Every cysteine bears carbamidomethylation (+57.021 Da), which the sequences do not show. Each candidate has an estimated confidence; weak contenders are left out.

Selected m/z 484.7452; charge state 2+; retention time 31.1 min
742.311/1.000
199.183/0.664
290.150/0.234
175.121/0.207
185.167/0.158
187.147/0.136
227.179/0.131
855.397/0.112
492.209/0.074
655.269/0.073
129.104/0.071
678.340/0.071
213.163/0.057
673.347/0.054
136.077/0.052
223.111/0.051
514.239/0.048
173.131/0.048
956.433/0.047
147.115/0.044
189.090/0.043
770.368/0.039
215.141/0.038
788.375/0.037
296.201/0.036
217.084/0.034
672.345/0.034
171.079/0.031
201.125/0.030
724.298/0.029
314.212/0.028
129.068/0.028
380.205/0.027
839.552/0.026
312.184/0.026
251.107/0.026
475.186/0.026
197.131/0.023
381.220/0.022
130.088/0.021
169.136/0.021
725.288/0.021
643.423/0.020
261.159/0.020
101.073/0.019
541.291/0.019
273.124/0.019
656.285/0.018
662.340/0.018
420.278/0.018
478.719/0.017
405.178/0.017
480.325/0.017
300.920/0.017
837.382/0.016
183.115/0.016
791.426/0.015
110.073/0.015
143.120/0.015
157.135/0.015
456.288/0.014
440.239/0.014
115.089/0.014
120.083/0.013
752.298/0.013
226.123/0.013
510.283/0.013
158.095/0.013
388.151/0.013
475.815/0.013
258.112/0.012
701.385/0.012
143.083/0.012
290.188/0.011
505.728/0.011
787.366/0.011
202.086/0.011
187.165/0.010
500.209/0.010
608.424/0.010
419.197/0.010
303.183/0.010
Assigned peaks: 175.12 is y1+; 290.15 is y2+; 405.18 is y3+; 492.21 is y4+; 742.31 is y6+; 855.40 is y7+; 227.18 is b2+; 314.21 is b3+; 158.10 is y1-NH3+; 273.12 is y2-NH3+; 388.15 is y3-NH3+; 475.19 is y4-NH3+; 724.30 is y6-H2O+; 725.29 is y6-NH3+; 837.38 is y7-H2O+; 419.20 is y7-H2O++; 296.20 is b3-H2O+; 199.18 is a2+; 173.13 is internal-IS-CO; 183.12 is internal-IS-H2O; 201.13 is internal-IS; 223.11 is internal-SY-CO; 251.11 is internal-SY; 136.08 is imm. Y
Peptide candidates:
* IISYSDDR (very high, 99%)
Mods: none; Elemental formula: C41H65N11O16; Calculated monoisotopic mass: 967.4611 Da; Bonds covered: 7 of 7; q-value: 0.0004; Precursor neutral mass: 967.476 Da
Probably mixed in: IVTIAGEDNTQHR (3+), giving 213.16 is b2+; 312.18 is y2+; 440.24 is y3+; 541.29 is y4+; 770.37 is y6+; 956.43 is y8+

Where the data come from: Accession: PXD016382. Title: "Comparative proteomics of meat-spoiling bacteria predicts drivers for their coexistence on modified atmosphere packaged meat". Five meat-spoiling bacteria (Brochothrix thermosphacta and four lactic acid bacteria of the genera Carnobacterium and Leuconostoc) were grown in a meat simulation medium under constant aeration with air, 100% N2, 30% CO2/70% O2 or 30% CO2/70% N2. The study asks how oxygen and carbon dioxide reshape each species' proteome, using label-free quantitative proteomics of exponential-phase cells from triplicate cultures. The sample: material: bacterial cells; medium: meat simulation medium; time: exponential growth phase. The proteins were cleaved with trypsin. Recorded with HCD fragmentation (instrument: Q Exactive HF-X).